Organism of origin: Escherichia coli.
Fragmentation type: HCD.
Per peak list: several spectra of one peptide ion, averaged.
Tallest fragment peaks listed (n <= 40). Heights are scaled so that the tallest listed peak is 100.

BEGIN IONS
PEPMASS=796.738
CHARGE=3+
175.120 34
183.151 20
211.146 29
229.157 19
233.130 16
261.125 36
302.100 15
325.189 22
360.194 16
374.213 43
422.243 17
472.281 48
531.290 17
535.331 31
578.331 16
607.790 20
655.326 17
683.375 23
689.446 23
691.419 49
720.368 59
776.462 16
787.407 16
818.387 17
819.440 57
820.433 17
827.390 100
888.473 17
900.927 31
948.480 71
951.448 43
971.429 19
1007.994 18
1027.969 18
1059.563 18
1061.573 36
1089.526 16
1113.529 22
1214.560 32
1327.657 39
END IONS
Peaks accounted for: y1+ = 175.12 | y6+ = 720.37 | y7+ = 819.44 | y8+ = 948.48 | y9+ = 1061.57 | y9++ = 531.29 | b3+ = 302.10 | b10+ = 1113.53 | b11+ = 1214.56 | b11++ = 607.79 | b12+ = 1327.66 | b12-H2O++ = 655.33 | y7+ isotope = 820.43
Proposed sequence: ADDIQIRDADTLLEVSENSKR 0.90
Mods: none
Molecular formula: C98H166N30O39
Intensity explained: 37%
Bond coverage: 8 of 20
Order not shown by the fragments: A1-D3, I4-D10, S16-K20